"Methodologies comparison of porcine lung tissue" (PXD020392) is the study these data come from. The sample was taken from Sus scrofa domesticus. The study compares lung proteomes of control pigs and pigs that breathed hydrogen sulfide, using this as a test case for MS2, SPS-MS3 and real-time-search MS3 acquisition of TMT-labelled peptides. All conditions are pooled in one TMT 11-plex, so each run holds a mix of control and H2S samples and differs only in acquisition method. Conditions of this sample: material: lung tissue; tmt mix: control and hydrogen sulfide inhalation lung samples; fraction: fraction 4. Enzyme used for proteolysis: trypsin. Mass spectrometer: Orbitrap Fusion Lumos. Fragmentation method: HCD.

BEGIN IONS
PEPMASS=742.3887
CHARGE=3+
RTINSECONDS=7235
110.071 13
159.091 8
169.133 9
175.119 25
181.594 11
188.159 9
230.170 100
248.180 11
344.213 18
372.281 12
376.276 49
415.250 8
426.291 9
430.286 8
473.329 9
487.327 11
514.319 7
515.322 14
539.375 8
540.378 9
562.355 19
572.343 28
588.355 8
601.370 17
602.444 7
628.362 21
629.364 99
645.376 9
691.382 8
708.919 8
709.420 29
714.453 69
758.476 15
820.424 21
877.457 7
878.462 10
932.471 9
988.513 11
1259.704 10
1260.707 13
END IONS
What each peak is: y1 +K(tmt) = 376.276; y2 +W = 562.355; y4 +PV = 758.476; b2 +(tmt)-TV = 430.286; b5 +SSS = 691.382; b6 +E = 820.424; b8-H2O = 988.513; imm W = 159.091; tag ion = 230.170
Rank 1: (tmt)-TVSSSEVSVC(cam)SDPVWK(tmt) 90%
Chemical formula: C91[13C]8H159N21[15N]2O32S
Calculated monoisotopic mass: 2224.1451 Da
Backbone bonds with an ion: 6 of 15
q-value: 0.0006
Order not shown by the fragments: T1-V2, V7-D12, P13-V14